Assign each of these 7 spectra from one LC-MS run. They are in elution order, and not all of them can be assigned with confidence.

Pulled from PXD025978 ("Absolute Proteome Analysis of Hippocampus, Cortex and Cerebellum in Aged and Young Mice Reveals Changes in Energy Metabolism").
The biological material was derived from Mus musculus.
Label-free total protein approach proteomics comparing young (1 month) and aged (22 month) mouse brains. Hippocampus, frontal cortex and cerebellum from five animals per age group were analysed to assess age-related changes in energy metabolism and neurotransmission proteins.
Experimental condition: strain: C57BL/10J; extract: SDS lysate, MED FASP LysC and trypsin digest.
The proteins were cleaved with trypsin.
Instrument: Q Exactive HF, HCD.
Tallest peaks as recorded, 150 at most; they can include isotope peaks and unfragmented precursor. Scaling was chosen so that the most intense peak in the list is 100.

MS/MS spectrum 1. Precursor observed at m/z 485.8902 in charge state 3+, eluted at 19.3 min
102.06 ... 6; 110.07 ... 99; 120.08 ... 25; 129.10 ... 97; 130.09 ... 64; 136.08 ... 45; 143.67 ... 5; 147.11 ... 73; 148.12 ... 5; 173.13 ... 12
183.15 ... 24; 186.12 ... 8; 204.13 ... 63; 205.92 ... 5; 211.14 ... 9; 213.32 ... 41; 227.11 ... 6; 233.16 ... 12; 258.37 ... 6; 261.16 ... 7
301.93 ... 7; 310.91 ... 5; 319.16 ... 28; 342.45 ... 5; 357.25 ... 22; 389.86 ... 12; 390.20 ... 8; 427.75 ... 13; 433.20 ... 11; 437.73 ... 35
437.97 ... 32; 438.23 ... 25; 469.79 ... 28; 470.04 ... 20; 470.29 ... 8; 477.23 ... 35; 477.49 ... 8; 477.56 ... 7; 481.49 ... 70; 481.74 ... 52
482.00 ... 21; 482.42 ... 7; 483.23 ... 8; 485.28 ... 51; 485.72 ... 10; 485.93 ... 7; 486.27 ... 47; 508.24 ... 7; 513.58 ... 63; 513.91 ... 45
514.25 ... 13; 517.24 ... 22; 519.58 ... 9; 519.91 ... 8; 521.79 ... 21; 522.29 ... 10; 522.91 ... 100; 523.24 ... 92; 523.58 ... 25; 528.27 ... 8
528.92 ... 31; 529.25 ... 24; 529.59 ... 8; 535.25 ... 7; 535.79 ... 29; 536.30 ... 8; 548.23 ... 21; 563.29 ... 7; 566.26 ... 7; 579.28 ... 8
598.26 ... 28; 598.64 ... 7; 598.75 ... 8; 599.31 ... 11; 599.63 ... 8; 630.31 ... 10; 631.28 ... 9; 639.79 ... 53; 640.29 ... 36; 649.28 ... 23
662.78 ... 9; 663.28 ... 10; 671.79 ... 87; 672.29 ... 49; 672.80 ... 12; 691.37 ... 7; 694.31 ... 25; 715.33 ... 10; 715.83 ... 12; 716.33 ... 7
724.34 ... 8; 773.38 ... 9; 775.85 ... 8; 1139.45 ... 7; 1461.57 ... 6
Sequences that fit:
#1 IFRQM[Oxidation]DTN[Deamidated]NDGK | probable, 85%
#2 IFRQM[Oxidation]DTNN[Deamidated]DGK | outside chance, 10%
Localization is not certain.
Chemical formula: C59H94N18O23S | Theoretical neutral mass: 1454.6460 Da | Residues whose order the peaks leave open: R3-D6
Peak annotations (best match): 129.10: y1-H2O+, 671.79: y11++, 147.11: y1+, 130.09: y1-NH3+, 204.13: y2+, 639.79: y11-CH4SO++, 672.29: y11++ M+1, 640.29: y11-CH4SO++ M+1, 598.26: y10++, 319.16: y3+, 120.08: imm F, 649.28: y6+, 548.23: y5+, 233.16: a2+, 672.80: y11++ M+2, 433.20: y4+, 663.28: y11-NH3++, 662.78: y11-H2O++, 186.12: y2-H2O+, 598.75: y10++ M+1, 579.28: internal-FRQM[Oxidation], 261.16: b2+, 148.12: y1+ M+1

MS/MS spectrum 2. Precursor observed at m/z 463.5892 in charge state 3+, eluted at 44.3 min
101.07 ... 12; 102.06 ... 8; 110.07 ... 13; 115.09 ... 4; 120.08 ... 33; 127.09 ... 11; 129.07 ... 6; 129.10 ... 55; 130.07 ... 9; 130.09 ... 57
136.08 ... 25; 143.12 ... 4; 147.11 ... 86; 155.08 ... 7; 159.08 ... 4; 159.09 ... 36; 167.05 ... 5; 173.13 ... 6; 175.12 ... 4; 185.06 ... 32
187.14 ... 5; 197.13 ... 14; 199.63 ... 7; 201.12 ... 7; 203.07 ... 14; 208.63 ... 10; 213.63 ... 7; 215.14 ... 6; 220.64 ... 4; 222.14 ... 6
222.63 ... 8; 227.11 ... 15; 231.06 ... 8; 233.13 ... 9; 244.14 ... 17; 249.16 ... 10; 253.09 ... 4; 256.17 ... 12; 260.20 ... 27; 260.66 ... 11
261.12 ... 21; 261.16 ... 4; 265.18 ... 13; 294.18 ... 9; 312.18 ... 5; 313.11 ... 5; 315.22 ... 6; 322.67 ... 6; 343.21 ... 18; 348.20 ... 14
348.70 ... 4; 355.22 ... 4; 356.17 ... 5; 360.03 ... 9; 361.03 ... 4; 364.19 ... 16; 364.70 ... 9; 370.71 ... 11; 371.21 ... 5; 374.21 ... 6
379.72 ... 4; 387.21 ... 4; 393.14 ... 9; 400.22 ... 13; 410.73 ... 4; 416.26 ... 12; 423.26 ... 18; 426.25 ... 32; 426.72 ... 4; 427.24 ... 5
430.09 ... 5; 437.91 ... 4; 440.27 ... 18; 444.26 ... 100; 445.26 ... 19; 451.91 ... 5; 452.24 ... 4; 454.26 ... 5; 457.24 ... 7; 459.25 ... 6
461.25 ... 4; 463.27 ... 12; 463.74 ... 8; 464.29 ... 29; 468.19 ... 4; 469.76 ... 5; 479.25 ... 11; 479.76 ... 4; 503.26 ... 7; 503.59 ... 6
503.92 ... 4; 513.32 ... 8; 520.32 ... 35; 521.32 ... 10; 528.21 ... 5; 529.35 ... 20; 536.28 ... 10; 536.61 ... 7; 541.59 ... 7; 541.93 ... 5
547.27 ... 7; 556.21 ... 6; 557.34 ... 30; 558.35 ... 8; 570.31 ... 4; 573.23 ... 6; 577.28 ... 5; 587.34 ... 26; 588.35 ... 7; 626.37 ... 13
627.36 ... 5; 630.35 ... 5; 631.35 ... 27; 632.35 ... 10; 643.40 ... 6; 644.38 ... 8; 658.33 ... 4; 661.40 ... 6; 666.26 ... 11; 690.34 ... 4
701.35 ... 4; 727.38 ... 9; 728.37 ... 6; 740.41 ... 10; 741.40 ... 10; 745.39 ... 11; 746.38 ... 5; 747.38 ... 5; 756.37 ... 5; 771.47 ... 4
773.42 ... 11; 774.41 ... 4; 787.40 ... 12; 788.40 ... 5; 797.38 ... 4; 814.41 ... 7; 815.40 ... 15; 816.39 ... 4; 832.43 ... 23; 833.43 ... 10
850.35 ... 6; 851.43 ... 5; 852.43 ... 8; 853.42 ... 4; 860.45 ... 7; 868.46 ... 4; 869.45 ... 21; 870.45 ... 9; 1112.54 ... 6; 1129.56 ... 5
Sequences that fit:
#1 SRVTLSN[Ammonia-loss]QPYIK | favoured, 65%
#2 SRVTLSNQ[Ammonia-loss]PYIK | outside chance, 10%
#3 anything else | outside chance, 25%
Localization is not certain.
Peak annotations (best match): 444.26: b4+, 147.11: y1+, 130.09: y1-NH3+, 129.10: y1-H2O+, 520.32: y4+, 426.25: b4-H2O+, 185.06: internal-SN[Ammonia-loss], 557.34: b5+, 631.35: y5-NH3+, 260.20: y2+, 136.08: imm Y, 832.43: y7+, 869.45: b8+, 261.12: internal-PY, 529.35: a5+, 445.26: b4+ M+1, 423.26: y3+, 343.21: b3+, 244.14: b2+, 227.11: b2-NH3+, 815.40: y7-NH3+, 197.13: internal-TL-H2O, 626.37: b6-H2O+, 101.07: imm Q, 416.26: a4+, 745.39: y6+, 260.66: y4++, 741.40: b7+, 833.43: y7+ M+1, 632.35: y5-NH3+ M+1, 521.32: y4+ M+1, 233.13: internal-PY-CO, 870.45: b8+ M+1, 222.63: b4++, 852.43: b8-NH3+, 558.35: b5+ M+1, 814.41: y7-H2O+, 213.63: b4-H2O++, 201.12: internal-VT, 374.21: internal-PYI, 315.22: a3+, 173.13: internal-VT-CO, 215.14: internal-TL, 1112.54: b10-NH3+, 167.05: internal-SN[Ammonia-loss]-H2O, 1129.56: b10+, 313.11: internal-SN[Ammonia-loss]Q, 187.14: internal-TL-CO, 851.43: b8-H2O+, 426.72: b8-NH3++, 261.16: y4++ M+1

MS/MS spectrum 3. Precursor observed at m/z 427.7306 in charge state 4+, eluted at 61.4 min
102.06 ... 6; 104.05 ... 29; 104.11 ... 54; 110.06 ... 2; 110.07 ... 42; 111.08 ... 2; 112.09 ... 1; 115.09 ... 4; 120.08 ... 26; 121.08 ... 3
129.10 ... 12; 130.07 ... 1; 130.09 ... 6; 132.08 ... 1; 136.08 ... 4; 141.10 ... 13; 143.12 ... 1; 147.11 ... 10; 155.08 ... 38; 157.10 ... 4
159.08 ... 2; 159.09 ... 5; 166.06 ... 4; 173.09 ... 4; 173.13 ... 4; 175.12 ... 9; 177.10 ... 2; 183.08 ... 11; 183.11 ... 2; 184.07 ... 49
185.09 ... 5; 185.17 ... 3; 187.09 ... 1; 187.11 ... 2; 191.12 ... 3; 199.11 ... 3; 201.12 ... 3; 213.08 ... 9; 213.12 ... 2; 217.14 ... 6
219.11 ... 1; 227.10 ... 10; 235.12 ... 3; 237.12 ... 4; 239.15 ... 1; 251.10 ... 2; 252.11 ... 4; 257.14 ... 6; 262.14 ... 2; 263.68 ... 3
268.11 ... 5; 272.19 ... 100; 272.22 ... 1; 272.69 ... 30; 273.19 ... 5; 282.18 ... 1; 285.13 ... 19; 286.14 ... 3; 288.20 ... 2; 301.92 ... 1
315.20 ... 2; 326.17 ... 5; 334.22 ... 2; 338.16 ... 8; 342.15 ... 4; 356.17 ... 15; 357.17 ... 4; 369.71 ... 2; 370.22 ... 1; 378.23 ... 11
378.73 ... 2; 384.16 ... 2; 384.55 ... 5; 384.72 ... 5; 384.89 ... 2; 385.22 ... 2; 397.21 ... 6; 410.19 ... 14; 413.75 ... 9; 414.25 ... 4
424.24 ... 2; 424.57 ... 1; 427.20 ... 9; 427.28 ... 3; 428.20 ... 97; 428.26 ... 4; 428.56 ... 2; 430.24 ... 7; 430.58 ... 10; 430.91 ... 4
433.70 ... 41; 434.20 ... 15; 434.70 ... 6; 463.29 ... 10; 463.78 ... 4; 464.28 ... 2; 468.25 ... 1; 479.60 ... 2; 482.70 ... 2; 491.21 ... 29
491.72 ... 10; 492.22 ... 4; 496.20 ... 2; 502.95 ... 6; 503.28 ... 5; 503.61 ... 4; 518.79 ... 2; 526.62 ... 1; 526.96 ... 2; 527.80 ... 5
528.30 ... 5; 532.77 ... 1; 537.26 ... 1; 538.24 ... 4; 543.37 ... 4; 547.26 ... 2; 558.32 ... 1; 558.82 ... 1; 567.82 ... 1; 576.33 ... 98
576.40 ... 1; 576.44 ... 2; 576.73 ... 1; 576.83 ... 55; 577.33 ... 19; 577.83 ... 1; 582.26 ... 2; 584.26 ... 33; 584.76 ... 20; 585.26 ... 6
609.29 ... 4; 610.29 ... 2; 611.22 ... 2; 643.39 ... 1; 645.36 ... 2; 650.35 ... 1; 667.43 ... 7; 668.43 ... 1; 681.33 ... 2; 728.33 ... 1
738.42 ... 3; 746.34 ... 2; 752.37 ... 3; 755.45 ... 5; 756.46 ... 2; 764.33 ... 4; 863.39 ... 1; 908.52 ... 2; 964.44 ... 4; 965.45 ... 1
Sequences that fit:
#1 EAAFHPEVAPDVRLR at M+1 | secure, 99%
Chemical formula: C76H119N23O22 | Theoretical neutral mass: 1705.8900 Da | Protein's organism: Mus musculus | Residues whose order the peaks leave open: A3-F4, P10-D11, V12-R13
Peak annotations: 272.19: y4++, 576.33: y10++, 110.07: imm H, 272.69: y4++ M+1, 120.08: imm F, 285.13: internal-FH, 356.17: internal-AFH, 183.08: b2-H2O+, 378.23: y6++, 463.29: y8++, 227.10: internal-PE, 430.58: y11+++ M+1, 213.08: internal-PD, 175.12: y1+, 413.75: y7++, 430.24: y11+++, 102.06: a1+, 257.14: internal-FH-CO, 397.21: internal-PEVA, 502.95: y13+++, 527.80: y9++, 185.09: internal-PD-CO, 326.17: internal-PEV, 755.45: y6+, 503.28: y13+++ M+1, 384.55: y10+++, 273.19: y4++ M+2, 528.30: y9++ M+1, 609.29: internal-PEVAPD, 173.09: a2+, 543.37: y4+, 414.25: y7++ M+1, 764.33: b7-H2O+, 538.24: b5-H2O+, 430.91: y11+++ M+2, 357.17: internal-AFH M+1, 463.78: y8++ M+1, 503.61: y13+++ M+2, 121.08: imm F M+1, 738.42: y6-NH3+, 191.12: internal-AF-CO, 199.11: internal-PE-CO, 235.12: internal-HP, 286.14: internal-FH M+1, 263.68: y4-NH3++, 384.89: y10+++ M+1, 378.73: y6++ M+1, 464.28: y8++ M+2, 610.29: internal-PEVAPD M+1, 288.20: y2+, 369.71: y6-NH3++, 111.08: imm H M+1, 526.96: y14+++ M+1, 908.52: y8-NH3+, 756.46: y6+ M+1, 518.79: y9-H2O++, 567.82: y10-NH3++, 468.25: internal-PDVR, 370.22: y6-NH3++ M+1, 112.09: imm R-NH3, 526.62: y14+++, 219.11: internal-AF

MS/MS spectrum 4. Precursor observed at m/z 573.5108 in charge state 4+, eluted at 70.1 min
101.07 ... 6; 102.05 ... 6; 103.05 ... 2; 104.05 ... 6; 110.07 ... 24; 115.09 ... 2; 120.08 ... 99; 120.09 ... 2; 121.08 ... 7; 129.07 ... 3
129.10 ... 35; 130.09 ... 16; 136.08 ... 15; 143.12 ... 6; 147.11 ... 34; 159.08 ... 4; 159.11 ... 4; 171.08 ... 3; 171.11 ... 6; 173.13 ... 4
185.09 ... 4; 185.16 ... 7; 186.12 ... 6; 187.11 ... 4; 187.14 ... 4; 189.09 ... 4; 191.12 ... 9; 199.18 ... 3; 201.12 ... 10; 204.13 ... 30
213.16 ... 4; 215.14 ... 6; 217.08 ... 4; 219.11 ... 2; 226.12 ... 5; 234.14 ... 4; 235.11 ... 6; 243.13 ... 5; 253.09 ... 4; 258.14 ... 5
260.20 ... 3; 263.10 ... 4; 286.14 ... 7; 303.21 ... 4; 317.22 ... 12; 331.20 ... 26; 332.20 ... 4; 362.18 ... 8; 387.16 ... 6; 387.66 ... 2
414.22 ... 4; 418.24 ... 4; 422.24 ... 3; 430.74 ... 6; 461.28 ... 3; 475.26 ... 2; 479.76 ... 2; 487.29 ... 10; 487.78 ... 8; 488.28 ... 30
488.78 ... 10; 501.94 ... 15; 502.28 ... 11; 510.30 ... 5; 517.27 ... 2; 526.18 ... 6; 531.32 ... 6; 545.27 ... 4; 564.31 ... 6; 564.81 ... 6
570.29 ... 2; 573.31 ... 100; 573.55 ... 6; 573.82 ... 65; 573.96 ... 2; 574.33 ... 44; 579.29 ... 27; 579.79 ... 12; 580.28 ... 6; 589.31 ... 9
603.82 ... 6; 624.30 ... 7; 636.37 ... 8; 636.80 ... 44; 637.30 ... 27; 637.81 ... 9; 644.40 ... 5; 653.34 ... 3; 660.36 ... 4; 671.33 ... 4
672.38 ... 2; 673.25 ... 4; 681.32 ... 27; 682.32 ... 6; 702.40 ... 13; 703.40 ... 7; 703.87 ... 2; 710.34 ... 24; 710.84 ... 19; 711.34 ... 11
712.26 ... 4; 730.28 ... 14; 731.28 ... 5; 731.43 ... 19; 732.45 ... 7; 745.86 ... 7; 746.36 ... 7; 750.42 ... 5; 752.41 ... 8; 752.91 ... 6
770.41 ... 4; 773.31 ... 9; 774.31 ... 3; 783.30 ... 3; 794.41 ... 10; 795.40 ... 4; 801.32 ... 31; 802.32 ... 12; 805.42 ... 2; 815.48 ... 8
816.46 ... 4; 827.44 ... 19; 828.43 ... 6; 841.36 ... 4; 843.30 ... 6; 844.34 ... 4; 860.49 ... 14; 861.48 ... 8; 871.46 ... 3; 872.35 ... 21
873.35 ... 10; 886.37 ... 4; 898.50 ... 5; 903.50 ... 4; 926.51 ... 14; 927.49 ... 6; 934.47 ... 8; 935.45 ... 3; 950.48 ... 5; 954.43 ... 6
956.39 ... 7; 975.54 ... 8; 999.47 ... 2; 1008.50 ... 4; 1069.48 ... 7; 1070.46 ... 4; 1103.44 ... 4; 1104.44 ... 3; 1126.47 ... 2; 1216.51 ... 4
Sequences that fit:
#1 SGEHDFGAAFDGD[Dehydrated]GDRNMILGK | outside chance, 20%
#2 SGEHDFGAAFDGDGD[Dehydrated]RNMILGK | outside chance, 20%
#3 anything else | uncertain, 60%
Localization is not certain.
Peak annotations (best match): 120.08: imm F, 636.80: y12++, 129.10: y1-H2O+, 147.11: y1+, 801.32: b8+, 204.13: y2+, 579.29: y11++, 637.30: y12++ M+1, 710.34: y13++, 110.07: imm H, 872.35: b9+, 710.84: y13++ M+1, 130.09: y1-NH3+, 730.28: b7+, 579.79: y11++ M+1, 317.22: y3+, 802.32: b8+ M+1, 711.34: y13++ M+2, 873.35: b9+ M+1, 637.81: y12++ M+2, 121.08: imm F M+1, 746.36: y14++ M+1, 745.86: y14++, 186.12: y2-H2O+, 104.05: imm M, 102.05: imm E, 526.18: b5+, 731.28: b7+ M+1, 712.26: b7-H2O+, 187.11: y2-NH3+, 159.11: y3++, 783.30: b8-H2O+, 570.29: y11-H2O++

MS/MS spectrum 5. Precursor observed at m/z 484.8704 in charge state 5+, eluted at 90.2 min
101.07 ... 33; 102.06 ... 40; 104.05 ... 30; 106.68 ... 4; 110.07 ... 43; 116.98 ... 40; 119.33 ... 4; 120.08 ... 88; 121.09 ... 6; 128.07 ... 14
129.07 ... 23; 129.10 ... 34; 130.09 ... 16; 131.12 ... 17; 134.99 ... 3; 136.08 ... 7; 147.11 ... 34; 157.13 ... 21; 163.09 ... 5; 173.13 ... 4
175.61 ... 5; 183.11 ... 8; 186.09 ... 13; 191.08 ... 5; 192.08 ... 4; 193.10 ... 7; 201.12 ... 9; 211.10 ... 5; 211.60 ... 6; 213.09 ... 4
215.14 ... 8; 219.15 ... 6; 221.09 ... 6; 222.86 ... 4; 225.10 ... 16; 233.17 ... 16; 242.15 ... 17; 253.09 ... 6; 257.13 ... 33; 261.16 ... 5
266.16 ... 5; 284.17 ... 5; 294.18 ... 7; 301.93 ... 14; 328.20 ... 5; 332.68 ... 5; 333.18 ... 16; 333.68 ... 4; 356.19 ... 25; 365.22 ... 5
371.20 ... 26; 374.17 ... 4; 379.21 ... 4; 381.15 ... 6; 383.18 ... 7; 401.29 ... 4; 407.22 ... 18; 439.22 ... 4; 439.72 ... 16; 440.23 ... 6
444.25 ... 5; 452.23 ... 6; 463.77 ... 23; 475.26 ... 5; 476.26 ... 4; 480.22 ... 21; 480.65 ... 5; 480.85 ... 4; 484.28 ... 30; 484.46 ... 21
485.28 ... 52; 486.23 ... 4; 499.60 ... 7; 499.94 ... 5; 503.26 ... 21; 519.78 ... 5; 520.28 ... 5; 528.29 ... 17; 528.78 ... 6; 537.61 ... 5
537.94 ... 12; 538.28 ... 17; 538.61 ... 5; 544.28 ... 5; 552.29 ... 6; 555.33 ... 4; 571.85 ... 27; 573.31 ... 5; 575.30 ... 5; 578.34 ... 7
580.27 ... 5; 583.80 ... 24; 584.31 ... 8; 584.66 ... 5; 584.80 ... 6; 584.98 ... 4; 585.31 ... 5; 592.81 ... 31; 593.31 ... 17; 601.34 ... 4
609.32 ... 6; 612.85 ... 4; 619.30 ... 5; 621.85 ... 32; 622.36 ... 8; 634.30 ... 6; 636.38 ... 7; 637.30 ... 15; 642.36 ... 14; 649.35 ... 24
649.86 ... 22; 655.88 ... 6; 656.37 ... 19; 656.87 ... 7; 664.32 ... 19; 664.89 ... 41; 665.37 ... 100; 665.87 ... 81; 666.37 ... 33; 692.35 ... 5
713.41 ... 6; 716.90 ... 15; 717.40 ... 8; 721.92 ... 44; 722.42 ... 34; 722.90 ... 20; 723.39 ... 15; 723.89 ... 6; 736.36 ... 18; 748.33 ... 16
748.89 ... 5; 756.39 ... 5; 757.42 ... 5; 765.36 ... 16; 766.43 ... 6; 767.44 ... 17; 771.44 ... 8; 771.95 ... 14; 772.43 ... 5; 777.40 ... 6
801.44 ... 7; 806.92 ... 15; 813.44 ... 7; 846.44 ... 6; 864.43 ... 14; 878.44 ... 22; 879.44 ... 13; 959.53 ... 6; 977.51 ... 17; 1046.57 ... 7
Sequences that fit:
#1 IQIHQEEVLSSLRIMSALSHK at M+1 | secure, 99%
Chemical formula: C105H179N31O32S | Theoretical neutral mass: 2418.3053 Da | Protein's organism: Mus musculus | Residues whose order the peaks leave open: I1-Q2, I3-E7, L12-M15, A17-L18
Peak annotations: 665.37: y12++, 665.87: y12++ M+1, 721.92: y13++, 110.07: imm H, 102.06: imm E, 129.10: y1-H2O+, 147.11: y1+, 722.42: y13++ M+1, 101.07: imm Q, 666.37: y12++ M+2, 621.85: y11++, 104.05: imm M, 371.20: y3+, 878.44: b7+, 656.37: y12-H2O++, 977.51: b8+, 242.15: b2+, 439.72: b7++, 130.09: y1-NH3+, 771.95: y14++ M+1, 642.36: y6+, 879.44: b7+ M+1, 622.36: y11++ M+1, 771.44: y14++, 656.87: y12-H2O++ M+1, 578.34: y10++, 440.23: b7++ M+1, 713.41: y13-NH3++, 959.53: b17-H2O++, 475.26: b4-NH3+, 284.17: y2+, 266.16: y2-H2O+, 555.33: y5+, 379.21: internal-QIH, 612.85: y11-H2O++

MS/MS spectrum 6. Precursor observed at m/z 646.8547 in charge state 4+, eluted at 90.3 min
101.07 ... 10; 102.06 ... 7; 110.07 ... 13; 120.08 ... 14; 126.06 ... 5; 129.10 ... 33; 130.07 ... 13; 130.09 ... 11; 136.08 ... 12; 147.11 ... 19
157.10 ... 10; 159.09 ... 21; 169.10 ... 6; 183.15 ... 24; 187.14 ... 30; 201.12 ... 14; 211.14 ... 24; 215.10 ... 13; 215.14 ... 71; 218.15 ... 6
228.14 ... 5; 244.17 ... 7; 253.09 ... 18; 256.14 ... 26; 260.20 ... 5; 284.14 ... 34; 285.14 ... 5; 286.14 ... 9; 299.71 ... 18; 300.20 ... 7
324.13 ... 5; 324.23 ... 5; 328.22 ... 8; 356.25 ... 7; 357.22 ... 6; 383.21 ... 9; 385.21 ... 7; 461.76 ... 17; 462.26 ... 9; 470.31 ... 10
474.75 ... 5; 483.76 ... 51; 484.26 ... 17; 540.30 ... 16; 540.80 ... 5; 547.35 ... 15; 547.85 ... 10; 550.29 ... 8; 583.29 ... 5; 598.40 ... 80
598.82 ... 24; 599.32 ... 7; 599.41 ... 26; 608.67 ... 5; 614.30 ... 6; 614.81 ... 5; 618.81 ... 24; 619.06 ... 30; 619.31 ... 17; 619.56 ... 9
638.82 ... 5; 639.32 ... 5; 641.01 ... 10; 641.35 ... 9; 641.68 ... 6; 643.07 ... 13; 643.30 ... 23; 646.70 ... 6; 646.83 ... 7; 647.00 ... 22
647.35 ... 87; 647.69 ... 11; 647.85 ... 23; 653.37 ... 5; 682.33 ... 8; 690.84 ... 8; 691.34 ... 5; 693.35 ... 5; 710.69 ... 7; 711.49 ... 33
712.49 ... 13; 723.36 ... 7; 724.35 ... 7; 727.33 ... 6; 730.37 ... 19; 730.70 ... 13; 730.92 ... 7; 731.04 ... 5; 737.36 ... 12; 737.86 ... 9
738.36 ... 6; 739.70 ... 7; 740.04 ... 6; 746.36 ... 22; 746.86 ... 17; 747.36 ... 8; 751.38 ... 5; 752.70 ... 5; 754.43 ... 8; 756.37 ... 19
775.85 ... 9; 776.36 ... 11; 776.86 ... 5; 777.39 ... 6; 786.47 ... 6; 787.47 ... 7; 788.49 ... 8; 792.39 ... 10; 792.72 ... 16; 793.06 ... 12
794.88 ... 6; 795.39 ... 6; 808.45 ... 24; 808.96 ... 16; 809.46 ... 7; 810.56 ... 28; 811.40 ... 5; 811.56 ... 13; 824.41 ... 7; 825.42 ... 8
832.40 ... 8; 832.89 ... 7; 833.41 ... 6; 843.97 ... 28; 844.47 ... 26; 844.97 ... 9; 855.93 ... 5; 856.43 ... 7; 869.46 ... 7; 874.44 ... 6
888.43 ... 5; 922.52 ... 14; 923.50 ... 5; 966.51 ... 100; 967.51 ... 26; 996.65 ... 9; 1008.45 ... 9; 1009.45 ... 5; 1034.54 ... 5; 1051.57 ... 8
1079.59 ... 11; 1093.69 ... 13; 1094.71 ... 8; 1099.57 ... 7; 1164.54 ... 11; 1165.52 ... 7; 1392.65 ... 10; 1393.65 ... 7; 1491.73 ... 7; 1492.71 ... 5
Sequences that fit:
#1 VN[Deamidated]LGVGAYRTDESQPWVLPVVRK | probable, 90%
Chemical formula: C117H186N32O34 | Theoretical neutral mass: 2583.3809 Da | Protein's organism: Mus musculus | Residues whose order the peaks leave open: V1-N2, L3-G4, V5-E12, P19-R22
Peak annotations: 598.40: y5+, 711.49: y6+, 129.10: y1-H2O+, 810.56: y7+, 599.41: y5+ M+1, 746.36: b14++, 159.09: imm W, 147.11: y1+, 299.71: y5++, 746.86: b14++ M+1, 547.35: y9++, 1093.69: y9+, 712.49: y6+ M+1, 811.56: y7+ M+1, 215.10: b2+, 136.08: imm Y, 737.36: b14-H2O++, 130.09: y1-NH3+, 547.85: y9++ M+1, 101.07: imm Q, 737.86: b14-H2O++ M+1, 383.21: internal-PWV, 286.14: internal-N[Deamidated]LG, 682.33: b13++, 747.36: b14++ M+2, 356.25: y6++, 300.20: a3+, 385.21: b4+, 102.06: imm E, 794.88: b15++, 357.22: a4+, 738.36: b14-H2O++ M+2, 795.39: b15++ M+1, 638.82: b12++, 639.32: b12++ M+1, 228.14: internal-VGA

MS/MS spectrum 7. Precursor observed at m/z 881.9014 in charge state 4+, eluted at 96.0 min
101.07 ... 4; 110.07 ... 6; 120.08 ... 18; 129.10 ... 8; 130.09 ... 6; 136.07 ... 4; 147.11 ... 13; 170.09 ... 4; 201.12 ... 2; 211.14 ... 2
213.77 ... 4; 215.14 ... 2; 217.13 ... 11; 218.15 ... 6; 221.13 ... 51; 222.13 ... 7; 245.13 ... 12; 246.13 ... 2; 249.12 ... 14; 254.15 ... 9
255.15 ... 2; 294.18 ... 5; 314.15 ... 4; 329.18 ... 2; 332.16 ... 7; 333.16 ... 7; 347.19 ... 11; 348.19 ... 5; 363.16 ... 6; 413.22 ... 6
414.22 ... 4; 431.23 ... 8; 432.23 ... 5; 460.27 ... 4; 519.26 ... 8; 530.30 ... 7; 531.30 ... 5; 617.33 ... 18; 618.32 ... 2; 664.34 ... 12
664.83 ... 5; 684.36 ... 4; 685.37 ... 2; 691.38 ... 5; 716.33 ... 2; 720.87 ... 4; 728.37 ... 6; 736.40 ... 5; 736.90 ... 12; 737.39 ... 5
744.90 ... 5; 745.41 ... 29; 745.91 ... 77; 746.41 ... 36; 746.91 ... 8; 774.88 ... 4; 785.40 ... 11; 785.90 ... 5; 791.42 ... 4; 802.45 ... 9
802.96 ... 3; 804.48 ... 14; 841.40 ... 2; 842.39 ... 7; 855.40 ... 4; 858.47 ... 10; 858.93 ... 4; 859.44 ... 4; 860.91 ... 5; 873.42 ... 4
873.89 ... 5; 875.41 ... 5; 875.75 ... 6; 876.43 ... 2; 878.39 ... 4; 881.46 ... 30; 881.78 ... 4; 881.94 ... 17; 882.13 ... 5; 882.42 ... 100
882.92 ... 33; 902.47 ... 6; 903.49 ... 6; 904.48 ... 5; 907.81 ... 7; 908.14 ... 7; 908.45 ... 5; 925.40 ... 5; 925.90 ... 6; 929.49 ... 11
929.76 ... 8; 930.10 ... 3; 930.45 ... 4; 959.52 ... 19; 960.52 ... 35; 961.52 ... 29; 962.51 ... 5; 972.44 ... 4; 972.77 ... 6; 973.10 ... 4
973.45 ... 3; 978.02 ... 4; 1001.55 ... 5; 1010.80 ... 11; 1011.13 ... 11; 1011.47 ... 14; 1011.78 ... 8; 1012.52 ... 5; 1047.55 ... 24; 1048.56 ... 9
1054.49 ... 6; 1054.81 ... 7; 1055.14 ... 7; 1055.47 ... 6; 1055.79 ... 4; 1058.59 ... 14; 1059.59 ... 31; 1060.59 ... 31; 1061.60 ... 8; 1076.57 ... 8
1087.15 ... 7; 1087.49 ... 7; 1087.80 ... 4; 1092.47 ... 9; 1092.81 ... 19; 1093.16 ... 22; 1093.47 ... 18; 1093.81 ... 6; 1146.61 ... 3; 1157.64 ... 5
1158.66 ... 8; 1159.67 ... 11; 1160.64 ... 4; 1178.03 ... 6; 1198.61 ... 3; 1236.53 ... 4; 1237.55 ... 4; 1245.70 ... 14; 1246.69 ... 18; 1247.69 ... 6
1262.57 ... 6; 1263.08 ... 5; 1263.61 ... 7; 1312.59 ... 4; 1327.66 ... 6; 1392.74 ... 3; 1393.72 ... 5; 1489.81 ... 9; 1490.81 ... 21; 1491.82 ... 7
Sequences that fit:
#1 TFNMDEYVGLPRNHPESYHSYMWNNFFK at M+1 | probable, 85%
#2 anything else | outside chance, 15%
Chemical formula: C162H219N41O45S2 | Theoretical neutral mass: 3522.5550 Da | Protein's organism: Mus musculus | Residues whose order the peaks leave open: T1-F2, E6-V8, G9-H14, P15-H19, S20-M22, W23-N25
Peak annotations: 221.13: y3++, 1092.81: y26+++ M+1, 120.08: imm F, 1011.47: y24+++ M+2, 249.12: b2+, 147.11: y1+, 1010.80: y24+++, 1011.13: y24+++ M+1, 1092.47: y26+++, 129.10: y1-H2O+, 1054.49: y25+++, 363.16: b3+, 972.77: y23+++ M+1, 130.09: y1-NH3+, 110.07: imm H, 925.90: y14++ M+1, 1262.57: y20++, 294.18: y2+, 925.40: y14++, 1263.08: y20++ M+1, 855.40: y6+, 136.07: imm Y, 973.10: y23+++ M+2, 1236.53: y9+, 972.44: y23+++